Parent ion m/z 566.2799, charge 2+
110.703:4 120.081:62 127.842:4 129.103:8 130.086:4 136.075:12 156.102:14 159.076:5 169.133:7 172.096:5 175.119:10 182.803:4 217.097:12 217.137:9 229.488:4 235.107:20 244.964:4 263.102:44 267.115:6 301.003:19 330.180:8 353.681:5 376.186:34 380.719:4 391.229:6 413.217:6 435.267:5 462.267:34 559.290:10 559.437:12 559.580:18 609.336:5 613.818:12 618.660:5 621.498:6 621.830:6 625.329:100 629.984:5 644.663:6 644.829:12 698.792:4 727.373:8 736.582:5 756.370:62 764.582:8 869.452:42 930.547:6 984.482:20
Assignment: FDLM(ox)YGK(hib)R [very likely]
Mods: oxidation on M4 and hydroxyisobutyrylation on K7
Calculated mass: 1130.5430 Da
Error: +2.0 ppm
Share of listed intensity explained: 44%
Cleavages seen: 5 of 7
From protein: Tubulin alpha chain (KUF71_001440, A0AAE1HJU3)
Residues: 391-398
Residues the ladder does not order: Y5-K7
Peak identities:
120.08,immonium F
136.08,immonium Y
175.12,y1
235.11,a2
263.10,b2
376.19,b3
609.34,y4
756.37,y5
869.45,y6
984.48,y7

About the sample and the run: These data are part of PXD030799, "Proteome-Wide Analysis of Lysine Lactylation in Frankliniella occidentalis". Species: Frankliniella sp. BIOUG14947-G11. Survey of lysine lactylation across the proteome of the western flower thrips, a vector of plant viruses. Whole thrips proteins were digested and lactylated peptides were enriched with an anti-lactyllysine antibody; there are no experimental groups. Whole thrips ground in liquid nitrogen, urea lysis, TCA precipitation, trypsin digestion, anti-L-lactyllysine antibody immunoaffinity enrichment; nanoLC reversed-phase C18, 60 min gradient, Orbitrap data-dependent MS/MS (HCD). The sample: material: whole insect; extract: anti-lactyllysine immunoaffinity enrichment. Proteins were subjected to digestion with trypsin. Spectra were acquired by HCD fragmentation; the instrument was Q Exactive HF.